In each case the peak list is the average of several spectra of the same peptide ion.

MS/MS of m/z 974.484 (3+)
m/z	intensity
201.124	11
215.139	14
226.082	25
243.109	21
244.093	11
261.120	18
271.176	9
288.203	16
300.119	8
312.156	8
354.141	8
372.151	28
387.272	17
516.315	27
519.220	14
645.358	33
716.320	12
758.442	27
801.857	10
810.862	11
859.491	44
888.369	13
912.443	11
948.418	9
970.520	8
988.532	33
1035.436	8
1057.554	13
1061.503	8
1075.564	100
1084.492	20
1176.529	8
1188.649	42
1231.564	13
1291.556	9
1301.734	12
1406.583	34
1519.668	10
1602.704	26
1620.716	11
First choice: [Acetyl]-SNQFGDTRIDDDLTLLSETLEEVLR (secure, 99%)
Modified residues: acetylation on the N-terminus
Monoisotopic mass: 2920.4302 Da
Taxon: Escherichia coli
Residues whose order the peaks leave open: S1-N2, G5-R8, L24-R25
Labelled peaks: [(201.12, "int(LS)"), (215.14, "int(LT)"), (226.08, "b2-H2O"), (243.11, "int(NQ)"), (244.09, "b2"), (271.18, "y2-NH3"), (288.20, "y2"), (354.14, "b3-H2O"), (372.15, "b3"), (387.27, "y3"), (516.32, "y4"), (519.22, "b4"), (645.36, "y5"), (758.44, "y6"), (801.86, "b14-H2O(2+)"), (810.86, "b14(2+)"), (859.49, "y7"), (948.42, "b8"), (970.52, "y8-H2O"), (988.53, "y8"), (1057.55, "y9-H2O"), (1061.50, "b9"), (1075.56, "y9"), (1176.53, "b10"), (1188.65, "y10"), (1291.56, "b11"), (1301.73, "y11"), (1406.58, "b12"), (1519.67, "b13"), (1602.70, "b14-H2O"), (1620.72, "b14")]

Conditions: The sample originates from Escherichia coli. The spectra were recorded with HCD fragmentation.